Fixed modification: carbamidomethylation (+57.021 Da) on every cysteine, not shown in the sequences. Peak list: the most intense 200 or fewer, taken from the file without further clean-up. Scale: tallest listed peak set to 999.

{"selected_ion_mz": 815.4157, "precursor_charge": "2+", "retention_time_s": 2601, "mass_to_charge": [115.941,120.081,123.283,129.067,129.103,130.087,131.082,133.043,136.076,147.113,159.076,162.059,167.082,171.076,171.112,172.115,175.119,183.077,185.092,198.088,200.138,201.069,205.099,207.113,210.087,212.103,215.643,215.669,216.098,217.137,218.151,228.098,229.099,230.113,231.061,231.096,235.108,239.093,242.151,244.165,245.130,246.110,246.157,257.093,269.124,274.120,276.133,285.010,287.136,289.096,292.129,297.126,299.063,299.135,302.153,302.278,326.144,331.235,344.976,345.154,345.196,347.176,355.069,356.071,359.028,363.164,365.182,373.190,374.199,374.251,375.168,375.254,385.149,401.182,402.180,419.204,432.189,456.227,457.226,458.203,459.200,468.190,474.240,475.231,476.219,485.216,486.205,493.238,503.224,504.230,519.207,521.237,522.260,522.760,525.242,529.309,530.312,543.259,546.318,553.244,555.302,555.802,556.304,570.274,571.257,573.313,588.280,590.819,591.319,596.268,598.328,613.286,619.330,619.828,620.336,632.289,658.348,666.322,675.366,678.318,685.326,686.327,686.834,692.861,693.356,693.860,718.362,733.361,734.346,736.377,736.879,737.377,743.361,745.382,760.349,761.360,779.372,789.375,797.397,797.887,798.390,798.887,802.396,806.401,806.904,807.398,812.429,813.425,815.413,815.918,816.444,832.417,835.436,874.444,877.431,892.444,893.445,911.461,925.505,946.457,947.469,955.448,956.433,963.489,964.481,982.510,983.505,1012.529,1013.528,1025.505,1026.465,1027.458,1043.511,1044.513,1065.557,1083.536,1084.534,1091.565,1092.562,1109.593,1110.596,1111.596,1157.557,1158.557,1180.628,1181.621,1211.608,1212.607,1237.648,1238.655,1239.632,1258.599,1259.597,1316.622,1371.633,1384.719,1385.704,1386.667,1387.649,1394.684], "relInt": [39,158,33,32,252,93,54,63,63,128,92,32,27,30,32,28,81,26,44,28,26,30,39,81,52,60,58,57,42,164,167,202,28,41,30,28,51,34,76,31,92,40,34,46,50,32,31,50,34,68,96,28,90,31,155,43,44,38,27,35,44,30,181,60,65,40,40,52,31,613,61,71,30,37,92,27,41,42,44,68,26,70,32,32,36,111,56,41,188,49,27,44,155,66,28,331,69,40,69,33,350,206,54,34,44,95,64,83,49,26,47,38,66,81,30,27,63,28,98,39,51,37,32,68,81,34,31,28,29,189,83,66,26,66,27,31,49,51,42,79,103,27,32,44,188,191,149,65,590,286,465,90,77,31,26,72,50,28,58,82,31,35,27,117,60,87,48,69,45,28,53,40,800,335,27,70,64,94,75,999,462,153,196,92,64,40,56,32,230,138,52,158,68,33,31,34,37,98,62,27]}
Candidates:
#1 GTSFGAPSLHENTLAK	0.99
Molecular formula: C71H112N20O24
Monoisotopic mass: 1628.8158 Da
Precursor error: +0.6 ppm
Intensity explained: 44%
Protein's organism: Ectocarpus siliculosus
Neutral mass: 1628.817 Da
Residues the ladder does not order: G1-T2, N12-T13
Annotation: 147.113 = y1, 218.151 = y2, 331.235 = y3, 546.318 = y5, 675.366 = y6, 812.429 = y7, 925.505 = y8, 1012.529 = y9, 1109.593 = y10, 555.302 = y10²⁺, 1180.628 = y11, 590.819 = y11²⁺, 1237.648 = y12, 619.330 = y12²⁺, 1384.719 = y13, 692.861 = y13²⁺, 736.377 = y14²⁺, 159.076 = b2, 246.110 = b3, 521.237 = b6, 955.448 = b10, 129.103 = y1-H2O, 130.087 = y1-NH3, 200.138 = y2-H2O, 658.348 = y6-NH3, 1091.565 = y10-H2O, 228.098 = b3-H2O, 375.168 = b4-H2O, 432.189 = b5-H2O, 503.224 = b6-H2O, 1394.684 = b14-H2O, 733.361 = b15-H2O²⁺, 131.082 = a2, 493.238 = a6, 806.401 = precursor-H2O²⁺, 806.904 = precursor-NH3²⁺, 815.413 = precursor²⁺, 274.120 = SFG-H2O internal, 276.133 = FGA internal, 292.129 = SFG internal, 363.164 = SFGA internal, 373.190 = FGAP internal, 678.318 = PSLHEN internal, 120.081 = immonium F, 229.099 = b3-H2O M+1, 504.230 = b6-H2O M+1, 555.802 = y10²⁺ M+1, 556.304 = y10²⁺ M+2, 591.319 = y11²⁺ M+1, 619.828 = y12²⁺ M+1, 736.879 = y14²⁺ M+1, 737.377 = y14²⁺ M+2, 807.398 = precursor-NH3²⁺ M+1, 813.425 = y7 M+1, 815.918 = precursor²⁺ M+1, 1013.528 = y9 M+1, 1092.562 = y10-H2O M+1, 1110.596 = y10 M+1, 1111.596 = y10 M+2, 1181.621 = y11 M+1, 1238.655 = y12 M+1

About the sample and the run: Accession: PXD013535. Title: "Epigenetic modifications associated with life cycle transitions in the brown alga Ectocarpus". Sample species: Ectocarpus siliculosus. Proteins were digested with trypsin. Spectra from Q Exactive HF-X, fragmentation method HCD.